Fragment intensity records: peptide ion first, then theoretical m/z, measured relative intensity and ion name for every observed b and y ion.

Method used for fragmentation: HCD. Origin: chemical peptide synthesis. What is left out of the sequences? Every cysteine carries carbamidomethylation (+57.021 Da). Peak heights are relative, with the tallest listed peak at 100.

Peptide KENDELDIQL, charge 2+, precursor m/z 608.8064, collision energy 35
132.102  14 <y1+>
258.145  3 <b2+>
260.160  12 <y2+>
308.632  1 <b5++>
365.174  1 <b6++>
372.188  3 <b3+>
422.688  3 <b7++>
487.215  9 <b4+>
616.257  17 <b5+>
729.341  16 <b6+>
844.368  100 <b7+>
957.452  19 <b8+>
1085.511  3 <b9+>

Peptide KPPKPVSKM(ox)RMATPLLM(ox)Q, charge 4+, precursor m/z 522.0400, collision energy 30
147.076  100 <y1+>
226.155  16 <b2+>
294.112  39 <y2+>
323.208  4 <b3+>
407.196  2 <y3+>
451.303  2 <b4+>
490.276  16 <b13+++>
522.627  89 <b14+++>
560.321  84 <b15+++>
598.016  47 <b16+++>
617.333  3 <y5+>
647.028  7 <b17+++>
734.910  16 <b13++>
839.978  90 <b15++>
896.520  35 <b16++>

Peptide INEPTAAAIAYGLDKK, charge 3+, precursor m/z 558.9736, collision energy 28
147.113  3 <y1+>
228.134  33 <b2+>
275.208  11 <y2+>
357.177  15 <b3+>
362.205  2 <y6++>
390.235  2 <y3+>
397.724  4 <y7++>
454.266  3 <y8++>
489.785  2 <y9++>
503.319  1 <y4+>
525.303  7 <y10++>
555.277  1 <b5+>
560.340  10 <y5+>
560.822  5 <y11++>
611.346  12 <y12++>
626.314  1 <b6+>
659.872  100 <y13++>
697.352  3 <b7+>
723.404  14 <y6+>
724.393  28 <y14++>
764.904  1 <b15++>
768.389  7 <b8+>
781.415  30 <y15++>
794.441  19 <y7+>
881.473  1 <b9+>
907.525  8 <y8+>
952.510  1 <b10+>
978.562  8 <y9+>
1049.599  5 <y10+>
1120.636  3 <y11+>
1221.684  2 <y12+>
1318.737  3 <y13+>

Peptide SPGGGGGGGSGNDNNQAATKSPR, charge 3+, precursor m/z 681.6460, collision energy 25
185.092  29 <b2+>
242.114  21 <b3+>
272.172  10 <y2+>
299.135  18 <b4+>
356.156  17 <b5+>
359.204  24 <y3+>
413.178  9 <b6+>
543.786  23 <y10++>
588.346  8 <y5+>
601.300  7 <y11++>
659.383  9 <y6+>
686.832  16 <y13++>
730.421  9 <y7+>
758.859  13 <y15++>
787.369  25 <y16++>
815.880  42 <y17++>
844.391  48 <y18++>
872.901  40 <y19++>
901.412  43 <y20++>
929.923  100 <y21++>
957.366  7 <b13+>

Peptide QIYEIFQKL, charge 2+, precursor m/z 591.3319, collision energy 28
132.102  7 <y1+>
242.150  22 <b2+>
260.197  55 <y2+>
388.255  14 <y3+>
405.213  4 <b3+>
470.761  8 <y7++>
525.785  10 <b8++>
534.256  8 <b4+>
535.324  57 <y4+>
647.340  3 <b5+>
648.408  46 <y5+>
777.451  33 <y6+>
794.408  5 <b6+>
922.467  6 <b7+>
940.514  100 <y7+>
1053.598  6 <y8+>

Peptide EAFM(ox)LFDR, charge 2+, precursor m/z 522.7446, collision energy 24
175.119  22 <y1+>
201.087  19 <b2+>
290.146  34 <y2+>
349.171  11 <y5++>
422.705  100 <y6++>
437.214  75 <y3+>
458.223  14 <y7++>
550.298  100 <y4+>
697.334  47 <y5+>
844.402  37 <y6+>

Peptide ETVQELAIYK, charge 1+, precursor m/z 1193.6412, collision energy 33
147.113  14 <y1+>
310.176  49 <y2+>
330.166  14 <b3+>
423.260  29 <y3+>
458.225  43 <b4+>
494.297  73 <y4+>
587.267  96 <b5+>
607.381  42 <y5+>
700.351  58 <b6+>
736.424  26 <y6+>
771.388  100 <b7+>
864.483  17 <y7+>
884.472  30 <b8+>

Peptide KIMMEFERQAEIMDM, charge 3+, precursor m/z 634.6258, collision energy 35
150.058  100 <y1+>
242.186  12 <b2+>
265.085  77 <y2+>
373.227  6 <b3+>
396.126  5 <y3+>
504.267  3 <b4+>
509.210  1 <y4+>
533.265  2 <b8++>
597.294  5 <b9++>
632.812  15 <b10++>
633.310  12 <b5+>
697.334  77 <b11++>
753.876  22 <b12++>
819.396  4 <b13++>
876.910  6 <b14++>
909.421  1 <b7+>